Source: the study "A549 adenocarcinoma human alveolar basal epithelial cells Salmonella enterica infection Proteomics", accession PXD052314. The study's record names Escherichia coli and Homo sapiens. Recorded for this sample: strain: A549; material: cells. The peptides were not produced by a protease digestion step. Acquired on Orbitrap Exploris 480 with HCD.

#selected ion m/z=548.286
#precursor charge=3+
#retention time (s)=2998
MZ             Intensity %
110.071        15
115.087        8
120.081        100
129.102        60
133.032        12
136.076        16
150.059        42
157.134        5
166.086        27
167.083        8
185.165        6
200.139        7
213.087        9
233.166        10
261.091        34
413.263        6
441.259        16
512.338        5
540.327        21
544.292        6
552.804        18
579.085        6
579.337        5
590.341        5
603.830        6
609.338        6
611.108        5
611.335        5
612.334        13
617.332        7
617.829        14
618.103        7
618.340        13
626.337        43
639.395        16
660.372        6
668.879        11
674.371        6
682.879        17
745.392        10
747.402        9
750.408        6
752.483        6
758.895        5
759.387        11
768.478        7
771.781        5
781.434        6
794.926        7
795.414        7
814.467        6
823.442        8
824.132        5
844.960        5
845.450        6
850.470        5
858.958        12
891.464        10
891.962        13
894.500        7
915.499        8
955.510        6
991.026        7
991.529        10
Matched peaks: 120.081 is Imm-F | 626.337 is b10++ | 150.059 is y1+ | 261.091 is y2-H2O+ | 552.804 is b9++ | 682.879 is b11++ | 136.076 is Imm-Y | 617.829 is b10-NH3++ | 747.402 is b12++ | 617.332 is b10-H2O++ | 544.292 is b9-NH3++ | 674.371 is b11-NH3++
Assignment: KRLPKYSCQFIEM (highly likely, 90%)
Modified residues: none | Monoisotopic mass: 1641.8371 Da | From protein: ATP-citrate synthase (ACLY, P53396) | Observed mass: 1641.836 Da | Order taken from the database: K1-Q9